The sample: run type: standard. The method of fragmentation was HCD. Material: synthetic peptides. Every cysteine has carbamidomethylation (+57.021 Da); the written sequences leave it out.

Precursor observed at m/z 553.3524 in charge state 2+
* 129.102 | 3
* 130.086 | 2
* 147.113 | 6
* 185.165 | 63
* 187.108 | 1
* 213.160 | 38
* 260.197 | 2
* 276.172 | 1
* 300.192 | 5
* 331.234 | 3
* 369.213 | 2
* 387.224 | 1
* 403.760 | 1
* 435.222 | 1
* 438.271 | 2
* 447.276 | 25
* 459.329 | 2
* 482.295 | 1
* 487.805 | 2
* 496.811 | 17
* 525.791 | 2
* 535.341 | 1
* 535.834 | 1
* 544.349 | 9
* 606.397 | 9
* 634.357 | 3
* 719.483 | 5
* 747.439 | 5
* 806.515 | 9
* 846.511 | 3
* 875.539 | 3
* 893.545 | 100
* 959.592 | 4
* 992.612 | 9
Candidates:
1. IVSSLFKALK | 0.99
Modifications: none | Molecular formula: C53H92N12O13 | Observed mass: 1104.690 Da
Labelled peaks:
* 129.102 | 3 <y1-H2O>
* 130.086 | 2 <y1-NH3>
* 147.113 | 6 <y1>
* 185.165 | 63 <a2>
* 187.108 | 1 <internal VS>
* 213.160 | 38 <b2>
* 260.197 | 2 <y2>
* 276.172 | 1 <internal FK>
* 300.192 | 5 <b3>
* 331.234 | 3 <y3>
* 369.213 | 2 <b4-H2O>
* 387.224 | 1 <b4>
* 403.760 | 1 <y7²⁺>
* 435.222 | 1 <internal SSLF>
* 438.271 | 2 <y8-H2O²⁺>
* 447.276 | 25 <y8²⁺>
* 459.329 | 2 <y4>
* 482.295 | 1 <b5-H2O>
* 487.805 | 2 <y9-H2O²⁺>
* 496.811 | 17 <y9²⁺>
* 525.791 | 2 <n/a>
* 535.341 | 1 <n/a>
* 535.834 | 1 <n/a>
* 544.349 | 9 <parent-H2O²⁺>
* 606.397 | 9 <y5>
* 634.357 | 3 <n/a>
* 719.483 | 5 <y6>
* 747.439 | 5 <n/a>
* 806.515 | 9 <y7>
* 846.511 | 3 <b8>
* 875.539 | 3 <y8-H2O>
* 893.545 | 100 <y8>
* 959.592 | 4 <b9>
* 992.612 | 9 <y9>